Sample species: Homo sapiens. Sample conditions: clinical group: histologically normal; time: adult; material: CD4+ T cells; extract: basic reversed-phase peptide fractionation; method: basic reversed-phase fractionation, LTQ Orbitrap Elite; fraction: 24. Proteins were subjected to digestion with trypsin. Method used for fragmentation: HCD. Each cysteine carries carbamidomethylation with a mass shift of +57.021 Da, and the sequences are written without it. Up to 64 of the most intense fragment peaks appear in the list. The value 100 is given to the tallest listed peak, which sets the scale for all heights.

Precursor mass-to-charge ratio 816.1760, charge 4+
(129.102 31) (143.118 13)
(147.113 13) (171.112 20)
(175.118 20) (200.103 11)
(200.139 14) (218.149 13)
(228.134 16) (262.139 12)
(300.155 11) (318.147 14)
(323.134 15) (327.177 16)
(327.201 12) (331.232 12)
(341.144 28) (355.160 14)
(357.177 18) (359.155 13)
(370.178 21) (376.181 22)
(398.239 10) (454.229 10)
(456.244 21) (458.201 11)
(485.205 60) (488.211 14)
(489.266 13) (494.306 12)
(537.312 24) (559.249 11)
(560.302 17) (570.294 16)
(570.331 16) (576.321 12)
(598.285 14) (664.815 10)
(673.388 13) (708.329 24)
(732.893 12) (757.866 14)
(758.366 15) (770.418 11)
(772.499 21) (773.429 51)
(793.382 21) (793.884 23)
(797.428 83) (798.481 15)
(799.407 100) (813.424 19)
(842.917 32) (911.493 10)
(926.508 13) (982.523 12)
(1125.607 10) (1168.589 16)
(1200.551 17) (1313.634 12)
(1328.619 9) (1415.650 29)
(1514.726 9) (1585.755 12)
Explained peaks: y16++ 842.917, y1-H2O 129.102, y13 1415.650, y13++ 708.329, y15++ iso1 793.884, y3 376.181, y15++ 793.382, y8++ 456.244, int. EQV 357.177, y5 560.302, y11 1168.589, y14++ iso1 758.366, y14++ 757.866, int. PEQ 355.160, y4 489.266, y6 673.388, y1 147.113, y3-NH3 359.155, y9 982.523, int. QVV 327.201, y15 1585.755, b10++ 576.321, b13++ 732.893, y2 262.139, int. ALD 300.155, y12++ 664.815, y8 911.493, int. PEQV 454.229, int. QVVA 398.239, y14 1514.726, y12 1328.619
Peptide call: [+43.0058]-KKPEQVVALDAQNIVAVSCGEAHTLALNDK 0.99
Chemical formula: C139H233N41O47S | Calculated monoisotopic mass: 3260.6823 Da | Precursor mass error: -2.3 ppm | Share of listed intensity explained: 40% | Cleavages seen: 16 of 29 | Observed mass: 3260.675 Da | Order taken from the database: K1-D10, A11-N13, G20-E21, H23-T24